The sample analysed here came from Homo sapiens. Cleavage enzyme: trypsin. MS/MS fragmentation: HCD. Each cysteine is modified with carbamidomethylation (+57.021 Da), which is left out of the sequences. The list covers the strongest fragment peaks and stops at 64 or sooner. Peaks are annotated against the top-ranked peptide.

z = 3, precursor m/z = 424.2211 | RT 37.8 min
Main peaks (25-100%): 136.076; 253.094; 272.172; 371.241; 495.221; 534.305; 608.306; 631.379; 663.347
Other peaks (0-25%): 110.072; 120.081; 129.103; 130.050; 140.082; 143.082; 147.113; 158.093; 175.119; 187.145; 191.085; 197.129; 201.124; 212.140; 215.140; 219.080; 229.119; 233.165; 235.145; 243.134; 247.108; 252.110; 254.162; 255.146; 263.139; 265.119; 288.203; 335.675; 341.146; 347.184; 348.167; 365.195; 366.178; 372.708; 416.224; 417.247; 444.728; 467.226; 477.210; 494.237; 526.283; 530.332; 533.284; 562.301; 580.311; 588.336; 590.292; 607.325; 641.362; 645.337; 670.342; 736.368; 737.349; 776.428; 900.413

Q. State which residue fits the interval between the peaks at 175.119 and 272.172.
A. The gap is 97.053, which matches proline (P), residue mass 97.053.

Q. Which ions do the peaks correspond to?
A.
y1	175.119
y2	272.172
y3	371.241
y4	534.305
y5	663.347
y6	776.428
b2	253.094
b3	366.178
b4	495.221
b5	608.306
b6	737.349
b7	900.413
y1-NH3	158.093
y2-H2O	254.162
y2-NH3	255.146
y5-H2O	645.337
y7-NH3++	444.728
b3-H2O	348.167
b4-H2O	477.210
b5-H2O	590.292
a4	467.226
a5	580.311
int VP	197.129
int N[Deamidated]I-CO	201.124
int IE-CO	215.140
int N[Deamidated]I	229.119
int YV-CO	235.145
int IE	243.134
int YV	263.139
imm. H	110.072
imm. Y	136.076

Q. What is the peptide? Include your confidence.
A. HN[Deamidated]IEIEYVPR (firm)

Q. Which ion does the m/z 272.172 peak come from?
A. It is y2 at m/z 272.172: the last 2 residues (PR), charge 1+.

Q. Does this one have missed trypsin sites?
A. Missed cleavages: none.

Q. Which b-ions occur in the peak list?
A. b2, b3, b4, b5, b6 and b7.

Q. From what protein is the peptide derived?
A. Leucine-rich repeat and immunoglobulin-like domain-containing nogo receptor-interacting protein 1 (LINGO1, Q96FE5), residues 591 to 600.